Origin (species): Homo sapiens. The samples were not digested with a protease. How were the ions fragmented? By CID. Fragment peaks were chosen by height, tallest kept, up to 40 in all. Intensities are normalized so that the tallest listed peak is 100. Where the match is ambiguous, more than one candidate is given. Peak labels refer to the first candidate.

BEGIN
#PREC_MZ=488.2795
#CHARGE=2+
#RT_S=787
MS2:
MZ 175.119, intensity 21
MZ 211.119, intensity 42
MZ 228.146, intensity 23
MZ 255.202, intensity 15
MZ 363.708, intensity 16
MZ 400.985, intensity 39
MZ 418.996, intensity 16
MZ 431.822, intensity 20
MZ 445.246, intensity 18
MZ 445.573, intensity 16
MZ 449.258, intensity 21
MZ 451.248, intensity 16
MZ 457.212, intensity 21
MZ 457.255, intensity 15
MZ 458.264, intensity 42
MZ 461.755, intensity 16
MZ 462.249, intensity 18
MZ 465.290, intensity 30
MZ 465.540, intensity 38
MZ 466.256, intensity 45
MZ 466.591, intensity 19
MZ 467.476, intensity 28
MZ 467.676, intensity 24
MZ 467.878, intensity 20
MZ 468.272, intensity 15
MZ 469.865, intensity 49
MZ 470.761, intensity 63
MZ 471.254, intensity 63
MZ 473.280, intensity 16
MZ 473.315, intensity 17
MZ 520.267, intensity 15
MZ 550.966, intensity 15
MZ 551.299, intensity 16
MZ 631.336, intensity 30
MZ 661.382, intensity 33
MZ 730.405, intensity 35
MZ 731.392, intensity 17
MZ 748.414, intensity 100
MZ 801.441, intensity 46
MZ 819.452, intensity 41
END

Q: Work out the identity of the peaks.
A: 175.119 y1 +R | 473.315 y4 +KIG | 661.382 y6 +GM | 748.414 y7 +S | 228.146 b2 +AR | 631.336 b6 | 801.441 b8 +IG | 730.405 y7-H2O | 731.392 y7-NH3 | 211.119 b2-NH3 | 363.708 b7-H2O++

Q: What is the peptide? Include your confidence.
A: ARSGMKIGR
Confidence: confident, 99%

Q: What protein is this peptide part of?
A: Small ribosomal subunit protein uS11 (RPS14, P62263), residues 120 to 128.